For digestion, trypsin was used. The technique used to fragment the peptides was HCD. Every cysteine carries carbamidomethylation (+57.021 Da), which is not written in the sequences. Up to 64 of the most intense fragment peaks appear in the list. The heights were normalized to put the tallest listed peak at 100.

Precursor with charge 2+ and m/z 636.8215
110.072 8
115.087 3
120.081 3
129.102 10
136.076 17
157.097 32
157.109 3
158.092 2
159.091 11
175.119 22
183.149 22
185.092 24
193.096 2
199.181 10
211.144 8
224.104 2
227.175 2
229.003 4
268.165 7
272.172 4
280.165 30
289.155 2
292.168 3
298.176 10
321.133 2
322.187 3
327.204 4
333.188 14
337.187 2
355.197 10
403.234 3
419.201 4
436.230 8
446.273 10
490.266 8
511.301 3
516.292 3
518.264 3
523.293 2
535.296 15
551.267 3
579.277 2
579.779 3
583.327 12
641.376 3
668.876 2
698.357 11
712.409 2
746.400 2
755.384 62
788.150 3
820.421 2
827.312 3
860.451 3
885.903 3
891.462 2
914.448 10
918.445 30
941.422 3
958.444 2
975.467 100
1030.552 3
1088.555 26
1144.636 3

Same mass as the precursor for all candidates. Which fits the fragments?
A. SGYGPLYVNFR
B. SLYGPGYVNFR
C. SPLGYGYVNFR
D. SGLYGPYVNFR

Option C.

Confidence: 0.99
Labelled peaks: {"175.119": "y1", "322.187": "y2", "436.230": "y3", "535.296": "y4", "698.357": "y5", "755.384": "y6", "918.445": "y7", "975.467": "y8", "1088.555": "y9", "185.092": "b2", "298.176": "b3", "355.197": "b4", "518.264": "b5", "157.109": "y1-H2O", "158.092": "y1-NH3", "419.201": "y3-NH3", "958.444": "y8-NH3", "280.165": "b3-H2O", "337.187": "b4-H2O", "157.097": "a2", "327.204": "a4", "490.266": "a5", "183.149": "PL-CO internal", "211.144": "PL internal", "268.165": "PLG internal", "120.081": "imm. F", "136.076": "imm. Y"}